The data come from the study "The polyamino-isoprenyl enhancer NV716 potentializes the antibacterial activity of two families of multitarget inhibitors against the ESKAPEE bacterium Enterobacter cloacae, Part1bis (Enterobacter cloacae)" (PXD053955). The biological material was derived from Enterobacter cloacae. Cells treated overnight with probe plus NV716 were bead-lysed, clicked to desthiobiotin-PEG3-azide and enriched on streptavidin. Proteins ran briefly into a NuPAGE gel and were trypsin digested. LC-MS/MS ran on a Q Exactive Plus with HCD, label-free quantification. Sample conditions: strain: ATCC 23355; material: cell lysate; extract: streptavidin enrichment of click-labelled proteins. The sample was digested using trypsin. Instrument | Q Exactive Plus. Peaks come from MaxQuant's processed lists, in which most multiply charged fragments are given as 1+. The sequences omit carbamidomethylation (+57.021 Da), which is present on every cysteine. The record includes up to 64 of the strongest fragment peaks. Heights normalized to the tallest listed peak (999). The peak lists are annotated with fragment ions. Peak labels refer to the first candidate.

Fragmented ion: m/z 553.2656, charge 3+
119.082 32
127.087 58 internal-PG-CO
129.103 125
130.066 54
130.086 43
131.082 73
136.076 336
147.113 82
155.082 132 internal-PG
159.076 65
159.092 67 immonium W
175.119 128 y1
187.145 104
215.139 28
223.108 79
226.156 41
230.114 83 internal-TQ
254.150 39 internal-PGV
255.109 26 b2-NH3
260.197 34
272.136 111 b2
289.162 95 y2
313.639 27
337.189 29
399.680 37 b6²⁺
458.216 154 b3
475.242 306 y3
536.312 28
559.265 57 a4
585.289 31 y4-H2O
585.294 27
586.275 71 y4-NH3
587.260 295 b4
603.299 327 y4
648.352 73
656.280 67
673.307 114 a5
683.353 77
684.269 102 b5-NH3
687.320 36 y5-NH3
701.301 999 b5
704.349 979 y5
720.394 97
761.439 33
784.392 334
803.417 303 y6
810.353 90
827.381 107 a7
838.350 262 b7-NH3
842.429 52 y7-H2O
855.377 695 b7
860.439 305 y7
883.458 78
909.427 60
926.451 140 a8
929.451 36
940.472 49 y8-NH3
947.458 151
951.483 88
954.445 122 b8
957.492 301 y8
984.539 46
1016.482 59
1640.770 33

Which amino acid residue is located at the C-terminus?
Arginine (R)

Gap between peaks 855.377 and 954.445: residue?
Peak-to-peak difference 99.068; matches valine (V), residue mass 99.068.

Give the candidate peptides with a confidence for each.
1. RDWENPGVTQWNR - near certain, 99%